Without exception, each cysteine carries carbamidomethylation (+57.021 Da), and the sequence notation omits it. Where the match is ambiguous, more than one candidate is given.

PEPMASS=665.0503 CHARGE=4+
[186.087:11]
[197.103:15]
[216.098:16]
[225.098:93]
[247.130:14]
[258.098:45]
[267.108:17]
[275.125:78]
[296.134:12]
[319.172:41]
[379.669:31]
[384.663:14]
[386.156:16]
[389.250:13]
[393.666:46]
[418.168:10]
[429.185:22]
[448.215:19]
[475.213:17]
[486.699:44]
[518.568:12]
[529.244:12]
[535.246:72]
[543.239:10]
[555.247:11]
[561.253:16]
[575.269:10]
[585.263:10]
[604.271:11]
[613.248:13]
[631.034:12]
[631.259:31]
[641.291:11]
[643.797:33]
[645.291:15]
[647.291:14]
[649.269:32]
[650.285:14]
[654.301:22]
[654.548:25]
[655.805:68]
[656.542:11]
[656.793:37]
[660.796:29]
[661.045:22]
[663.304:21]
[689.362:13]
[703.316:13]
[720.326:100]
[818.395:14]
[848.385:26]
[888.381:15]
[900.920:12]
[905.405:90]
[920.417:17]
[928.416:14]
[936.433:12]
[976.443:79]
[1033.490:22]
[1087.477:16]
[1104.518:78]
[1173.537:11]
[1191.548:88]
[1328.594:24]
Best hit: HHEASSHADISR(+0.98)HSQAGQGQSEGSR
Estimated probability: 0.90
PTMs: citrullination on R12
Chemical formula: C104H161N41O42
Calculated monoisotopic mass: 2656.1723 Da
Mass error: -0.1 ppm
Bonds covered: 17 of 24
Organism: Homo sapiens
Precursor neutral mass: 2656.172 Da
Identified fragments:
[186.087:11] (int GQ)
[197.103:15] (int SH-CO)
[216.098:16] (y4-NH3++)
[225.098:93] (int SH)
[247.130:14] (a2)
[258.098:45] (?)
[267.108:17] (int HE)
[275.125:78] (b2)
[296.134:12] (int SHA)
[319.172:41] (y3)
[379.669:31] (?)
[384.663:14] (b7-H2O++)
[386.156:16] (b3-H2O)
[389.250:13] (?)
[393.666:46] (b7++)
[418.168:10] (?)
[429.185:22] (b8++)
[448.215:19] (y4)
[475.213:17] (?)
[486.699:44] (b9++)
[518.568:12] (b14+++)
[529.244:12] (?)
[535.246:72] (y5)
[543.239:10] (b10++)
[555.247:11] (?)
[561.253:16] (b15+++)
[575.269:10] (?)
[585.263:10] (?)
[604.271:11] (?)
[613.248:13] (?)
[631.034:12] (?)
[631.259:31] (b6-H2O)
[641.291:11] (?)
[643.797:33] (?)
[645.291:15] (y6-H2O)
[647.291:14] (?)
[649.269:32] (b6)
[650.285:14] (?)
[654.301:22] (?)
[654.548:25] (?)
[655.805:68] (?)
[656.542:11] (?)
[656.793:37] (b12-NH3++)
[660.796:29] (precursor-NH3++++)
[661.045:22] (precursor-NH3++++ M+1)
[663.304:21] (y6)
[689.362:13] (?)
[703.316:13] (?)
[720.326:100] (y7)
[818.395:14] (?)
[848.385:26] (y8)
[888.381:15] (y9-NH3)
[900.920:12] (y17++)
[905.405:90] (y9)
[920.417:17] (?)
[928.416:14] (?)
[936.433:12] (y18++)
[976.443:79] (y10)
[1033.490:22] (?)
[1087.477:16] (y11-NH3)
[1104.518:78] (?)
[1173.537:11] (y12-H2O)
[1191.548:88] (y12)
[1328.594:24] (y13)

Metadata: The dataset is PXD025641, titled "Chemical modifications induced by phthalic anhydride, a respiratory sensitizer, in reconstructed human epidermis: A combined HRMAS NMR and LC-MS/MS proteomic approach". The biological material was derived from Homo sapiens. The sample: material: reconstructed human epidermis; treatment: phthalic anhydride (13C). Digest: trypsin. What were the spectra measured on? Q Exactive HF.